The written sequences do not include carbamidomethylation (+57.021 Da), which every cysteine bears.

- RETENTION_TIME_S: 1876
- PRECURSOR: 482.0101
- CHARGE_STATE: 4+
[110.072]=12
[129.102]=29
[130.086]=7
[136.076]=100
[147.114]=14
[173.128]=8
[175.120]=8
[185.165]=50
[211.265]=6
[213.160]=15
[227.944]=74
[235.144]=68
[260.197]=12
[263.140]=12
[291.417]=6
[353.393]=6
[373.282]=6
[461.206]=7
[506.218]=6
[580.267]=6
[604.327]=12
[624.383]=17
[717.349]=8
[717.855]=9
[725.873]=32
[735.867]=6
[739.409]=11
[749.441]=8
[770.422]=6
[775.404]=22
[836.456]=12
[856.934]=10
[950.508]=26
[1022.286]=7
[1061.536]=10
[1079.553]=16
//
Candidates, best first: {"IVYVNEKEGGPN(deam)NHLLK": "95%", "IVYVNEKEGGPNN(deam)HLLK": "5%"}
Localization is not certain.
PTMs: deamidation on N12
Cleavages seen: 12 of 16
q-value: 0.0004
Precursor neutral mass: 1924.011 Da
Residues whose order the peaks leave open: I1-V2, N5-E6, N13-H14
Peaks accounted for (top candidate): 147.114 y1, 260.197 y2, 373.282 y3, 624.383 y5, 739.409 y6, 836.456 y7, 950.508 y9, 1079.553 y10, 604.327 y11^2, 725.873 y13^2, 775.404 y14^2, 856.934 y15^2, 213.160 b2, 129.102 y1-18, 130.086 y1-17, 1061.536 y10-18, 717.349 y13-17^2, 185.165 a2, 235.144 internal VY-28, 263.140 internal VY, 110.072 Imm-H, 136.076 Imm-Y, 717.855 y13-17^2+i

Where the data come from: The study's record names Mus musculus and Heterocephalus glaber. Experimental condition: extract: in-gel tryptic digest. Protease for the digest: trypsin. The measurements used Orbitrap Exploris 480 as the mass spectrometer and HCD for fragmentation.